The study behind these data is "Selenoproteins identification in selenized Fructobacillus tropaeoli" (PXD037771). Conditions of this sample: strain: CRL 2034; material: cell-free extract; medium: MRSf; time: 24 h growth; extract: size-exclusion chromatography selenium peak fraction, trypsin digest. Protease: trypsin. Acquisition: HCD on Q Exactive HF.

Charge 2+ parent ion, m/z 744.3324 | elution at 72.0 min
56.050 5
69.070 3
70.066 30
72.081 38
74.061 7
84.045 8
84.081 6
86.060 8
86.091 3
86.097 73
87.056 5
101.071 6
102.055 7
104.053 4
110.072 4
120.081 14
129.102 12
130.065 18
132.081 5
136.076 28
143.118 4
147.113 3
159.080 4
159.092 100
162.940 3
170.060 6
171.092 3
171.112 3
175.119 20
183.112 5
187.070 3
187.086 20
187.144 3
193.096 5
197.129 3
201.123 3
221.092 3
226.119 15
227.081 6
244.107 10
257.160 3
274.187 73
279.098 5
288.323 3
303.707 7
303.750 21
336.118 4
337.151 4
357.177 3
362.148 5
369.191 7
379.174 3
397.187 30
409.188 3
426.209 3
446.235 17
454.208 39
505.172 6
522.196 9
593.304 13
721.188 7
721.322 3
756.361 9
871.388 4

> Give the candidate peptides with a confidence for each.
[Gln->pyro-Glu]-QVWGYDYFGDVR
Assignment confidence: secure, 99%

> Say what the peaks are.
mz,ion
175.119,y1
274.187,y2
446.235,y4
593.304,y5
756.361,y6
871.388,y7
397.187,b3
454.208,b4
257.160,y2-NH3
193.096,b2-H2O
379.174,b3-H2O
84.045,a1
183.112,a2
369.191,a3
221.092,internal GY
244.107,internal WG
279.098,internal YD
336.118,internal GYD
522.196,internal WGYD
72.081,imm V
101.071,imm Q
120.081,imm F
136.076,imm Y
159.092,imm W